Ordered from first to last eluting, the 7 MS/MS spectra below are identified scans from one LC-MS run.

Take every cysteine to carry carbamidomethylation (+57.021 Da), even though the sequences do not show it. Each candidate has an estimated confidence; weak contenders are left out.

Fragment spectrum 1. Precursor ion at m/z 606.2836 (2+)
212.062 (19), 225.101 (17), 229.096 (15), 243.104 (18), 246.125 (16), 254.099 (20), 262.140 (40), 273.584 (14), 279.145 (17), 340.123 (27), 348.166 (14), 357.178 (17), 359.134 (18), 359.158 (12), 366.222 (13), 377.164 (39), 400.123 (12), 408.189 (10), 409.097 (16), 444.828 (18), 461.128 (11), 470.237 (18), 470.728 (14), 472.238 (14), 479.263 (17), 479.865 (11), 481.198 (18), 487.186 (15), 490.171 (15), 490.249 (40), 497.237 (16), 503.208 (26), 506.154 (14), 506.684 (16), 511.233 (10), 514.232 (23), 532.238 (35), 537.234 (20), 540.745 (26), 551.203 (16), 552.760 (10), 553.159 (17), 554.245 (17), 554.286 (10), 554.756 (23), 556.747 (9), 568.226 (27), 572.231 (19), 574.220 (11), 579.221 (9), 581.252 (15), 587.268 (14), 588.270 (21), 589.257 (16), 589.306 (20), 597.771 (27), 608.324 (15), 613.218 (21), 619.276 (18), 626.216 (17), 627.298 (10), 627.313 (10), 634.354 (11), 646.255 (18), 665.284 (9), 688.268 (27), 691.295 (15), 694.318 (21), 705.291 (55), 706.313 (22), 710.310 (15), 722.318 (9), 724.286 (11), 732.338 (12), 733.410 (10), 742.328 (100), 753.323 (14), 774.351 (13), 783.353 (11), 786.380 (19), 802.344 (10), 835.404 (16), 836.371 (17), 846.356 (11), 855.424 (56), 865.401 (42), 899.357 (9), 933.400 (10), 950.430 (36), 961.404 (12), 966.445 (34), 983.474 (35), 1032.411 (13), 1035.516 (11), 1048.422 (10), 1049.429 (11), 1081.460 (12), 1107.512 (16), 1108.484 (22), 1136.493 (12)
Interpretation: NNQIDHIDDK
Confidence: firm, 99%
Alternative assignments: none in contention
Peak identities:
262.14: y2+
377.16: y3+
490.25: y4+
627.31: y5+
742.33: y6+
855.42: y7+
983.47: y8+
229.10: b2+
470.24: b4+
722.32: b6+
835.40: b7+
950.43: b8+
359.16: y3-H2O+
472.24: y4-H2O+
966.45: y8-NH3+
540.75: y9-NH3++
340.12: b3-NH3+
568.23: b5-NH3+
705.29: b6-NH3+
933.40: b8-NH3+
1048.42: b9-NH3+
597.77: precursor-NH3++
357.18: internal-QID
479.26: internal-IDHI
1049.43: b9-NH3+ iso1

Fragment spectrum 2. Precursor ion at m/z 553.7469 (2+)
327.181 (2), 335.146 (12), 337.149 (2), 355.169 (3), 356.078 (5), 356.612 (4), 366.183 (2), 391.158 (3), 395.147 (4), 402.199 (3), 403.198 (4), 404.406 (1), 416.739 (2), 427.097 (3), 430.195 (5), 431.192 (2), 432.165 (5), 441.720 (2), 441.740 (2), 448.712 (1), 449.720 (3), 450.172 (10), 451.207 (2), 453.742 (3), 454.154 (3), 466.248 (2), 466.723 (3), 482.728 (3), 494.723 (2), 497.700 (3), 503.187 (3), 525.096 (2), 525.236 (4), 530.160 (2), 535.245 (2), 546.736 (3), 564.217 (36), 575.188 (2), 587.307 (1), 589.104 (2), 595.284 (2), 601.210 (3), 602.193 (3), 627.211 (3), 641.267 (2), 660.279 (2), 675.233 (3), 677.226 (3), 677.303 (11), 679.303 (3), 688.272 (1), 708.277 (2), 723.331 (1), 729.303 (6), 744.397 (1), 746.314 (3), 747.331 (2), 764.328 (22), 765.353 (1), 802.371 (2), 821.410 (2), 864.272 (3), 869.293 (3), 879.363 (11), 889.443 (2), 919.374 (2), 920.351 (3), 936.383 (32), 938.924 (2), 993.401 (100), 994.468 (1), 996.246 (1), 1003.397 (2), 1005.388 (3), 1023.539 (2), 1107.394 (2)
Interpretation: IGGDSLNDCR
Confidence: firm, 99%
Alternative assignments: none in contention
Peak identities:
335.15: y2+
450.17: y3+
564.22: y4+
677.30: y5+
764.33: y6+
879.36: y7+
936.38: y8+
993.40: y9+
430.20: b5+
432.17: y3-H2O+
660.28: y5-NH3+
746.31: y6-H2O+
919.37: y8-NH3+
402.20: a5+
503.19: internal-LNDC

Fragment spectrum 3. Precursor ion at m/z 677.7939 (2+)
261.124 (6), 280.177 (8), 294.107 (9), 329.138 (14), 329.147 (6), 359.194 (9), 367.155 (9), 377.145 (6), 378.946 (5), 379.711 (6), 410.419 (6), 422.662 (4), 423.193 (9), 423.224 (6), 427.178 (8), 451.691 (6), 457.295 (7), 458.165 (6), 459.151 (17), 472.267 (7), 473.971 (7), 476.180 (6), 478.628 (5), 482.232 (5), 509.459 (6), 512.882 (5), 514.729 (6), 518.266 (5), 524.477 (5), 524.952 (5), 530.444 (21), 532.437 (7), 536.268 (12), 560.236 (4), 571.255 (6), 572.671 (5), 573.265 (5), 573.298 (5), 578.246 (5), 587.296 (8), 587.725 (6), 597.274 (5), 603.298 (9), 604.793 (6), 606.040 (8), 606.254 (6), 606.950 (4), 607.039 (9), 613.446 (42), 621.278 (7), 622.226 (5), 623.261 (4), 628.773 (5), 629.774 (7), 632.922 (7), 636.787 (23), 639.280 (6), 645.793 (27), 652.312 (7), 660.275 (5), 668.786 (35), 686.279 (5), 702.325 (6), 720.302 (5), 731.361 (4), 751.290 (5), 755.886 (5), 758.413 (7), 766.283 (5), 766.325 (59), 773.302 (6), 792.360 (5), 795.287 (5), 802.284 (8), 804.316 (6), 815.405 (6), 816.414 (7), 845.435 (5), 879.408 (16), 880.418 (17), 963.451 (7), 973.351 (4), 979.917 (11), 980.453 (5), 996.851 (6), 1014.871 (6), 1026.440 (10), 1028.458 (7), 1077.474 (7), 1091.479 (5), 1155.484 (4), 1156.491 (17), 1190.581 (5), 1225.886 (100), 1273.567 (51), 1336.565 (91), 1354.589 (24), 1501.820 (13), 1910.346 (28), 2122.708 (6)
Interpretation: QAEM[+15.9949]LDDLM[+15.9949]EK
Confidence: firm, 99%
Alternative assignments: none in contention
Peak identities:
423.19: y3+
536.27: y4+
766.33: y6+
879.41: y7+
1026.44: y8+
1155.48: y9+
578.25: y9++
329.15: b3+
476.18: b4+
359.19: y3-CH4SO+
518.27: y4-H2O+
702.33: y6-CH4SO+
815.41: y7-CH4SO+
1091.48: y9-CH4SO+
458.17: b4-H2O+
459.15: b4-NH3+
571.26: b5-H2O+
686.28: b6-H2O+
802.28: b7-NH3+
645.79: precursor-CH4SO++
668.79: precursor-H2O++
880.42: y7+ iso1

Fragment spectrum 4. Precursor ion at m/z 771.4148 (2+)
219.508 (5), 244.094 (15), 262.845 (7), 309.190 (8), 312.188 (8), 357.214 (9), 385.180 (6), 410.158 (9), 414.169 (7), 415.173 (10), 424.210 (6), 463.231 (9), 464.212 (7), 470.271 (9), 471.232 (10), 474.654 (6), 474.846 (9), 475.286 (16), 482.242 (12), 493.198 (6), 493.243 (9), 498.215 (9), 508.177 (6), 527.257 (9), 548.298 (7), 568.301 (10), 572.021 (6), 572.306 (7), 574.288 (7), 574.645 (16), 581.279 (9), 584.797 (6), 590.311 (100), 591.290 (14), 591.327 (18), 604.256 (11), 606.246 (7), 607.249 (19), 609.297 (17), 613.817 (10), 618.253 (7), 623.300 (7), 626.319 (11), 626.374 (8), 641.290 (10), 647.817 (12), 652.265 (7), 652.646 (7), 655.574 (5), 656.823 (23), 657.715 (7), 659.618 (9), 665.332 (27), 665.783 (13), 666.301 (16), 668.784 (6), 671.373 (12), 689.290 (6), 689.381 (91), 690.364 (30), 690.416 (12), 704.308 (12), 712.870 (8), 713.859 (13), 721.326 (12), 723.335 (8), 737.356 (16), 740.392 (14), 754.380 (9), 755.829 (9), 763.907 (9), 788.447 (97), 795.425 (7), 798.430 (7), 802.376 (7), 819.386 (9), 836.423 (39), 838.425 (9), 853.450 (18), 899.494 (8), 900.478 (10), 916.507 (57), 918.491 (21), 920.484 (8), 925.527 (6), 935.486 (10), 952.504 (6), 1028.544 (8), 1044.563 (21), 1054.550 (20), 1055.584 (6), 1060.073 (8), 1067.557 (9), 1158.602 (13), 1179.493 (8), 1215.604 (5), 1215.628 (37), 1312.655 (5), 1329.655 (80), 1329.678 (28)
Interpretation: VLNGNQQVVDTNLK
Confidence: firm, 99%
Alternative assignments: none in contention
Peak identities:
475.29: y4+
590.31: y5+
689.38: y6+
788.45: y7+
916.51: y8+
1044.56: y9+
1158.60: y10+
1215.63: y11+
1329.68: y12+
665.33: y12++
626.32: b6+
754.38: b7+
853.45: b8+
952.50: b9+
1067.56: b10+
357.21: y3-NH3+
572.31: y5-H2O+
671.37: y6-H2O+
1312.66: y12-NH3+
656.82: y12-NH3++
712.87: y13-H2O++
309.19: b3-H2O+
609.30: b6-NH3+
737.36: b7-NH3+
836.42: b8-NH3+
935.49: b9-NH3+
414.17: internal-NGNQ

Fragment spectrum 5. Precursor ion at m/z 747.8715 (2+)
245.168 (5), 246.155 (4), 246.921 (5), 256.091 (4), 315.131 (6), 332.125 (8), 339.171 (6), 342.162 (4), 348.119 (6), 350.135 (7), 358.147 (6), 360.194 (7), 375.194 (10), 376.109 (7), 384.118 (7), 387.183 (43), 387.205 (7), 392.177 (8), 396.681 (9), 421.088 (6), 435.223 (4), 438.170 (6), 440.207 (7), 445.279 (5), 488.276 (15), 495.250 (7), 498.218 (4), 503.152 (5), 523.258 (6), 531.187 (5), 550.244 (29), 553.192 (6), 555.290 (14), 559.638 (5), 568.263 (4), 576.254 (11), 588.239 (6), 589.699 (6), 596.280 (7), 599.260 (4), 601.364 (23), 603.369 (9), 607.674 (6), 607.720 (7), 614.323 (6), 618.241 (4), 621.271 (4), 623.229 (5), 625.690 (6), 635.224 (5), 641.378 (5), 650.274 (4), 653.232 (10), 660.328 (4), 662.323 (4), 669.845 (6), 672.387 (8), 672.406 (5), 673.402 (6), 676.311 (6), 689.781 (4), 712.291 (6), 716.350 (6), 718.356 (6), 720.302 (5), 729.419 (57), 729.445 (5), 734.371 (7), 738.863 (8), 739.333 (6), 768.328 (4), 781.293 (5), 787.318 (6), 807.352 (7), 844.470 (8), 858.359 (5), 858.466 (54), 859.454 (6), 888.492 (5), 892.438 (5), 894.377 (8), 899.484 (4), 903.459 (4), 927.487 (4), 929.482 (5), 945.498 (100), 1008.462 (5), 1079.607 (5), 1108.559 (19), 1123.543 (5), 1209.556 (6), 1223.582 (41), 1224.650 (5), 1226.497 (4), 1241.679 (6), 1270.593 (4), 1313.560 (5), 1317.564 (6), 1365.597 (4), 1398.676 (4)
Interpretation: SAIDYSEGALLEAR
Confidence: firm, 99%
Alternative assignments: none in contention
Peak identities:
246.16: y2+
375.19: y3+
488.28: y4+
601.36: y5+
672.41: y6+
729.42: y7+
858.47: y8+
945.50: y9+
1108.56: y10+
1223.58: y11+
387.18: b4+
550.24: b5+
894.38: b9+
927.49: y9-H2O+
660.33: y12-NH3++
738.86: precursor-H2O++
392.18: internal-IDY

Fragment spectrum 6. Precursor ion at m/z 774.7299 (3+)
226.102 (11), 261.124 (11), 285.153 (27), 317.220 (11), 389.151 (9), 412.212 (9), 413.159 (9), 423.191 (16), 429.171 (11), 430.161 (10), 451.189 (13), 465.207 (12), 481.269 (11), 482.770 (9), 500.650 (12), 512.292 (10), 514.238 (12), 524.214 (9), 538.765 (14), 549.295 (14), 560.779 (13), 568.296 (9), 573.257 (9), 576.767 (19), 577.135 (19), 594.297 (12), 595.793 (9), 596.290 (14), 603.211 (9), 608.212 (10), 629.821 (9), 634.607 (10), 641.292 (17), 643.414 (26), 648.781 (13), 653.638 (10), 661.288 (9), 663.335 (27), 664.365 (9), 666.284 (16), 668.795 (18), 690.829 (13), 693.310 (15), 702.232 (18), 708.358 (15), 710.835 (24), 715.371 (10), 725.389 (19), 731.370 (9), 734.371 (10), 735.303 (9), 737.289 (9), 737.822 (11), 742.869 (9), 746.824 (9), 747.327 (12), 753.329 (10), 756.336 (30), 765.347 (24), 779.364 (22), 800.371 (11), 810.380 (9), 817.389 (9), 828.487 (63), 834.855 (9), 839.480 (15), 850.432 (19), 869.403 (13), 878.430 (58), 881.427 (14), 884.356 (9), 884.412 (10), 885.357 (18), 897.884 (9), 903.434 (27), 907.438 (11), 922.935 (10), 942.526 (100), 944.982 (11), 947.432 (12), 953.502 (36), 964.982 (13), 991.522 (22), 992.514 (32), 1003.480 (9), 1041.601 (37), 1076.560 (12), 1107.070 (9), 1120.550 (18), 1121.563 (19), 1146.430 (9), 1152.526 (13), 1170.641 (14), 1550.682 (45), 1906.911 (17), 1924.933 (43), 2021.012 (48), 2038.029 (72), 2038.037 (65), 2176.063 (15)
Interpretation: NGLLTEHNICEVNGQNVIGLK
Confidence: firm, 99%
Alternative assignments: none in contention
Peak identities:
317.22: y3+
643.41: y6+
828.49: y8+
942.53: y9+
1041.60: y10+
1170.64: y11+
1924.93: y17+
2038.04: y18+
285.15: b3+
992.51: b9+
1152.53: b10+
576.77: b10++
641.29: b11++
690.83: b12++
1003.48: b18++
2176.06: b20+
903.43: y16-H2O++
1906.91: y17-H2O+
2021.01: y18-NH3+
481.27: b5-H2O+

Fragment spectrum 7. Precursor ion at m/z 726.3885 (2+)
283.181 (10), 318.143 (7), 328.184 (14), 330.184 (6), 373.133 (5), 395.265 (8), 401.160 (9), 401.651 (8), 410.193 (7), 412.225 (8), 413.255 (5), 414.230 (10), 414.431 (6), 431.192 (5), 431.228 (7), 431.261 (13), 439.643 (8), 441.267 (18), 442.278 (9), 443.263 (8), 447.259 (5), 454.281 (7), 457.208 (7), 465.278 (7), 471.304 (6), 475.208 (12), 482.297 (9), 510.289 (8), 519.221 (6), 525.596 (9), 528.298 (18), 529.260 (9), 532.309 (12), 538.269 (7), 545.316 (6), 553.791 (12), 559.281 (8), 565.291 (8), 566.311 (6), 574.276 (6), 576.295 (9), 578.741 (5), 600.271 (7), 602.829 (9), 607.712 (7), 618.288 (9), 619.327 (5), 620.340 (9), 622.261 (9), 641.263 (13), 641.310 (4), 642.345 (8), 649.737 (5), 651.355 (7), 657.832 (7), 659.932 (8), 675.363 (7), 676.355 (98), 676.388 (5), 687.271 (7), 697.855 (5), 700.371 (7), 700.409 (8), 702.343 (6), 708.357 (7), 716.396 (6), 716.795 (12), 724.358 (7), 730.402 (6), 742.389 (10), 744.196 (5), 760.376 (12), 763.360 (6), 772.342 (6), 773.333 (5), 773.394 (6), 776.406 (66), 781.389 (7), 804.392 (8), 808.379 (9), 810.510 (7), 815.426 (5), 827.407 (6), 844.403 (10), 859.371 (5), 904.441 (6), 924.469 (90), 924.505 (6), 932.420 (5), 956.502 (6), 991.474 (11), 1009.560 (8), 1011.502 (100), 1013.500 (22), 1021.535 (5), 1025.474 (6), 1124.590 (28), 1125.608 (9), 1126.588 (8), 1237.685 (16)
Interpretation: VDLLSFTGSTQVGK
Confidence: firm, 99%
Alternative assignments: none in contention
Peak identities:
431.26: y4+
532.31: y5+
619.33: y6+
676.36: y7+
924.47: y9+
1011.50: y10+
1124.59: y11+
1237.69: y12+
328.18: b3+
441.27: b4+
528.30: b5+
675.36: b6+
776.41: b7+
414.23: y4-NH3+
760.38: y8-NH3+
553.79: y11-H2O++
510.29: b5-H2O+
815.43: b8-H2O+

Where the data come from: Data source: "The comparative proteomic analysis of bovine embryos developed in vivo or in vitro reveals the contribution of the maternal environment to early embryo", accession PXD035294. Organism of origin: Bos taurus. The study compares the proteome of bovine embryos developed in vivo (recovered from superovulated, inseminated donors) with embryos produced in vitro, to assess the maternal contribution to early development. Pools of 4 grade-1 embryos at five stages (4-6 cell, 8-12 cell, morula, compact morula, blastocyst) were analysed by label-free quantitative nanoLC-MS/MS, with 3-4 pools per origin and stage. The sample: material: pool of 4 embryos; time: 8-12 cell stage. Digestion protease: trypsin. Instrument = timsTOF.